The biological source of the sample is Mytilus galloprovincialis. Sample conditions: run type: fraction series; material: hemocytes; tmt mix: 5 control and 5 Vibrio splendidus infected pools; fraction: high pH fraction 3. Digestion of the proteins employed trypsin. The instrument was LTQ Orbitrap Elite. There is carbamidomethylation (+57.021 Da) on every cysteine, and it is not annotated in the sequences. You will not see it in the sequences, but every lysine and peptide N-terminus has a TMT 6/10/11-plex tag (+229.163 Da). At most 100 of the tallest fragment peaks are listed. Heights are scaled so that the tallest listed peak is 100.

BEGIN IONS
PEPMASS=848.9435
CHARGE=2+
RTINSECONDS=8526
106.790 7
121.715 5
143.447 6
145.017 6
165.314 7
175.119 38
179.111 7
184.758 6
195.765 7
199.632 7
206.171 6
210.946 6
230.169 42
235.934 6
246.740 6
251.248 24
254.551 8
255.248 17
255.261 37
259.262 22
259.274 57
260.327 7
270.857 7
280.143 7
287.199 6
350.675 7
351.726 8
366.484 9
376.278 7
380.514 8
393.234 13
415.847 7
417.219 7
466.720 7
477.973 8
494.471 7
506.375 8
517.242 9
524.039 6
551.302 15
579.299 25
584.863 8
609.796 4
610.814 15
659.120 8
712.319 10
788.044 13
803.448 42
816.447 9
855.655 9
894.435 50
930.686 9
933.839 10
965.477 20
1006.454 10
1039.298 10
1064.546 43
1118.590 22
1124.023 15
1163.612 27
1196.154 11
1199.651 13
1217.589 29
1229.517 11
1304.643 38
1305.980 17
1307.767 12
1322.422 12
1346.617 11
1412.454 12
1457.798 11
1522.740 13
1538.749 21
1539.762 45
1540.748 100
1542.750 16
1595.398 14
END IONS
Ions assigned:
  175.119 y1 +R
  803.448 y7
  1118.590 y10 +LSD
  1304.643 y12 +GE
  393.234 b1 +Y
  579.299 b3 +GE
  894.435 b6 +LSD
  965.477 b7 +A
  1064.546 b8 +V
  1163.612 b9 +V
  1522.740 b12 +IMD
  517.242 y4-17
  551.302 a3
  230.169 cleaved tag
Sequences that fit:
- YGELSDAVVIMDR: near certain, 99%
PTMs: only the fixed ones
Formula: C71[13C]4H122N17[15N]O24S
Mass error: +1.2 ppm
Cleavages seen: 7 of 12
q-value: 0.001
Protein: RNA-binding protein Musashi (MGAL_10B036119, A0A8B6D2Y9)
Residues: 31-43
Organism: Mytilus galloprovincialis
Measured neutral mass: 1695.872 Da
Stretches of unproven order: G2-E3, L4-D6, I10-D12